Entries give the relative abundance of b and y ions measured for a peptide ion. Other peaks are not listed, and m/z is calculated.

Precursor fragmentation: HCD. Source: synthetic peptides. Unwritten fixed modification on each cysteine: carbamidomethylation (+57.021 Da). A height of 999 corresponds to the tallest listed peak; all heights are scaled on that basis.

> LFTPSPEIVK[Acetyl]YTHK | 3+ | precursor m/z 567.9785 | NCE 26
147.113 40 y1
261.160 260 b2
284.172 20 y2
362.207 90 b3
385.219 20 y3
409.232 50 y6++
465.774 10 y7++
548.283 90 y4
578.822 450 y9++
622.338 190 y10++
670.864 649 y11++
718.388 150 y5
721.388 999 y12++
794.922 60 y13++
817.457 130 y6
930.541 50 y7
1156.636 130 y9
1243.668 40 y10

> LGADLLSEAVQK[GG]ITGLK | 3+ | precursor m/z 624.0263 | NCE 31
147.113 200 y1
171.113 659 b2
242.150 160 b3
260.197 60 y2
317.218 300 y3
357.177 480 b4
387.248 40 y6++
418.266 370 y4
451.277 90 y7++
470.261 310 b5
500.811 140 y8++
531.350 280 y5
536.330 90 y9++
583.345 110 b6
600.851 60 y10++
644.367 440 y11++
670.364 50 b12++
700.909 490 y12++
773.488 360 y6
799.420 100 b8
805.941 30 b15++
814.965 280 y14++
850.483 400 y15++
870.457 230 b9
878.994 999 y16++
901.547 579 y7
969.525 30 b10
1000.615 270 y8
1071.652 260 y9
1097.584 20 b11
1200.695 120 y10
1287.727 320 y11
1400.811 40 y12

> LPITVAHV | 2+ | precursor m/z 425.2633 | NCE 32
118.086 20 y1
211.144 509 b2
255.145 799 y2
324.228 10 b3
326.182 460 y3
368.721 759 y7++
425.251 170 y4
526.298 999 y5
595.381 20 b6
639.382 420 y6
736.435 140 y7

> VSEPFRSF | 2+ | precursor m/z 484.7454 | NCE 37
166.086 360 y1
187.108 100 b2
327.174 130 y5++
409.219 120 y3
556.288 180 y4
653.341 999 y5
782.383 150 y6
869.415 440 y7

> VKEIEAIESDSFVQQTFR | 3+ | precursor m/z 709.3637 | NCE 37
175.119 280 y1
228.171 90 b2
322.187 190 y2
357.213 80 b3
423.235 280 y3
470.297 40 b4
500.271 30 b9++
551.294 450 y4
670.377 220 b6
679.352 999 y5
778.421 689 y6
783.461 180 b7
912.504 60 b8
925.489 230 y7
999.536 40 b9
1012.521 290 y8
1114.563 30 b10
1127.548 60 y9
1201.595 30 b11
1214.580 140 y10
1343.623 40 y11
1348.663 20 b12
1447.731 20 b13

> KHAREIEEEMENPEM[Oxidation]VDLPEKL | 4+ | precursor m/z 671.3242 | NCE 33
132.102 110 y1
243.650 80 y4++
260.197 470 y2
266.161 60 b2
300.192 20 y5++
368.217 20 b6++
389.239 60 y3
432.738 50 b7++
461.550 10 b11+++
486.292 999 y4
493.299 10 b4
497.259 120 b8++
499.565 50 b12+++
531.916 20 b13+++
561.781 509 b9++
574.930 40 b14+++
593.805 100 y10++
599.376 310 y5
622.342 10 b5
627.301 240 b10++
691.822 370 b11++
714.403 280 y6
735.426 40 b6
748.844 689 b12++
797.370 30 b13++
813.472 200 y7
861.891 100 b14++
864.469 90 b7
935.409 70 b15++
960.507 120 y8
993.511 60 b8
1042.457 30 b17++
1089.550 20 y9
1122.554 70 b9

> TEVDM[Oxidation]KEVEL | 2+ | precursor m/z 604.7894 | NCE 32
132.102 240 y1
231.098 999 b2
261.145 40 y2
330.166 60 b3
425.187 40 b7++
445.193 30 b4
592.228 30 b5
617.350 80 y5
720.323 60 b6
764.386 90 y6
849.366 210 b7
879.413 180 y7
948.434 100 b8
978.481 180 y8
1077.477 50 b9

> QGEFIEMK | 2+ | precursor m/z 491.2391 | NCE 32
147.113 569 y1
186.087 50 b2
278.153 999 y2
315.130 50 b3
334.178 40 y5++
407.196 529 y3
520.280 509 y4
667.348 400 y5
796.391 100 y6
835.365 20 b7
853.412 150 y7